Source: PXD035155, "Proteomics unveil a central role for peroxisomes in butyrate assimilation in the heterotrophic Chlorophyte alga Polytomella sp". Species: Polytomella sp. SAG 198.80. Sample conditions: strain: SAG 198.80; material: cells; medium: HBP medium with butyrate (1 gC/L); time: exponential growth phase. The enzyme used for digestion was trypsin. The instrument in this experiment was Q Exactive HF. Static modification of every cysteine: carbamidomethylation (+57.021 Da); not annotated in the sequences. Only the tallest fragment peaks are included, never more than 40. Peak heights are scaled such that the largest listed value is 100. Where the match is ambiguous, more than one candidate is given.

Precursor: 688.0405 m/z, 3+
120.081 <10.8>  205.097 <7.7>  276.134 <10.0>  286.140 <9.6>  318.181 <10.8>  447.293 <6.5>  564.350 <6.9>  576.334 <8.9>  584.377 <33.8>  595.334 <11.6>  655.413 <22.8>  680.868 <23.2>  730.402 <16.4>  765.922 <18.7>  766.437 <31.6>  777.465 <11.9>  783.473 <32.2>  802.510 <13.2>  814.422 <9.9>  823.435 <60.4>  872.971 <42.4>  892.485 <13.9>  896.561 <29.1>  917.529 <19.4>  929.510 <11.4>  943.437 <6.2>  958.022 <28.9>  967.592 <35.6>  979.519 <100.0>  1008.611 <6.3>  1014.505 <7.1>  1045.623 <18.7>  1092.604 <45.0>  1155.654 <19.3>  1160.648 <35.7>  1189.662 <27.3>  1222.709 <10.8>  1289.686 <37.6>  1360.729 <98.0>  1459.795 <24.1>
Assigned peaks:
- 1360.729: y12
- 823.435: y15++
- 872.971: y16++
- 1289.686: y11
- 1160.648: y10
- 958.022: y18++
- 1459.795: y13
- 680.868: y12++
- 917.529: y8
- 765.922: y14++
- 1045.623: y9
- 730.402: y13++
- 802.510: y7
- 929.510: y17++
- 120.081: immonium F
- 318.181: b3
- 814.422: y15-H2O++
- 286.140: internal VDA
- 576.334: y5
- 205.097: b2
- 447.293: y4
ID: FGLVDAVAEDKDLLETAKK (99%)
Theoretical neutral mass: 2061.0994 Da
Intensity explained: 53%
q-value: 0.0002
Measured neutral mass: 2061.100 Da
Order taken from the database: T16-K19
Likely co-fragmented peptide: AFGMAIQAPLAGVK, 2+, precursor 687.38. Ions: b3 276.134, y6 584.377, y7 655.413, y8 783.473, y9 896.561, y10 967.592, y12 1155.654